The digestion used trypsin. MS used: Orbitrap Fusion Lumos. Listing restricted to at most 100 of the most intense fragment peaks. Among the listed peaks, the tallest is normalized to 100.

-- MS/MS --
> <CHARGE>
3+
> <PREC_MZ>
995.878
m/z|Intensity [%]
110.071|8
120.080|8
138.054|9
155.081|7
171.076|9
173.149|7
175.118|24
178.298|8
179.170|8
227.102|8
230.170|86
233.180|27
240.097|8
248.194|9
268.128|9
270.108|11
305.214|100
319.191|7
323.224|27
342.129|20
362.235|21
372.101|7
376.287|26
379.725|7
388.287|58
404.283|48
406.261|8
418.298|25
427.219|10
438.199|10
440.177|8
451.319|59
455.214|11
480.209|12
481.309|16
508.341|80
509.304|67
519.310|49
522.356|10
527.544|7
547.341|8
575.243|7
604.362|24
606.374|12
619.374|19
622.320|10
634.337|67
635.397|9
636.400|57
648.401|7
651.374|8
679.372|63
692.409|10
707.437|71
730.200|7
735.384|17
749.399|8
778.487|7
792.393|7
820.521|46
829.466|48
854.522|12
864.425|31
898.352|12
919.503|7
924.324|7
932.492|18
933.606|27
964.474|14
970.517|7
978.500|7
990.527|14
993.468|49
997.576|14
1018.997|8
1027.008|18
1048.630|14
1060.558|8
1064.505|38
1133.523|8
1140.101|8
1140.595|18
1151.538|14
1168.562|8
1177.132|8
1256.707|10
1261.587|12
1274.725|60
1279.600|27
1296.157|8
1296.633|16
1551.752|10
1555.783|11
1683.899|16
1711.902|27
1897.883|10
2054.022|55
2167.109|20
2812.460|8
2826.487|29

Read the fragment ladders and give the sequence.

Precursor: m/z 995.878; charge: 3+; neutral mass: 2984.612 Da.

The y series is read from the C-terminus and starts from water plus a proton (19.018):
y1 451.319: +432.301 = K(+304.21)
y2 508.341: +57.022 = G
y3 636.400: +128.059 = Q
y4 707.437: +71.037 = A
y5 820.521: +113.084 = L/I
y6 933.606: +113.085 = L/I
y7 1048.630: +115.024 = D
y9 1274.725: +226.095 = a mass that would fit E + P
Intact peptide (MH+) less the final y ion: 1710.89 = an unread stretch

b series, N-terminal end first, starting from the mass of a proton (1.007):
b1 404.283: +403.276 = V with the terminal +304.21
b2 519.310: +115.027 = D
b3 634.337: +115.027 = D
b4 735.384: +101.047 = T
b5 864.425: +129.041 = E
b6 993.468: +129.043 = E
b7 1064.505: +71.037 = A
b8 1151.538: +87.033 = S
b9 1279.600: +128.062 = Q
b10 1711.902: +432.302 = K(+304.21)

Partial sequence: (tmtpro)-VDDTEEASQK(tmtpro)<226.095>DLLAQGK(tmtpro). Any L could be I.

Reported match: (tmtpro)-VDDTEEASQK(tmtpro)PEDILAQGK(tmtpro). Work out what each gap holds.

226.095: PE, 226.095 by calculation
Total: 2984.612 Da calculated, 2984.612 Da from the precursor.

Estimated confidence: 99%
Ions assigned: 305.214 = whole tag, 508.341 = y2, 707.437 = y4, 634.337 = b3, 1274.725 = y9, 451.319 = y1, 636.400 = y3, 993.468 = b6, 519.310 = b2, 404.283 = b1, 820.521 = y5, 1064.505 = b7, 864.425 = b5, 933.606 = y6, 1279.600 = b9, 1711.902 = b10, 376.287 = a1, 342.129 = internal PED, 619.374 = y3-NH3, 1027.008 = b13++, 1140.595 = b15++ isotope, 735.384 = b4, 1683.899 = a10, 1048.630 = y7, 1151.538 = b8, 1261.587 = b9-H2O, 455.214 = internal PEDI, 1256.707 = y9-H2O, 227.102 = internal PE, 1133.523 = b8-H2O, 1140.101 = b15++, 648.401 = internal SQK(tmtpro)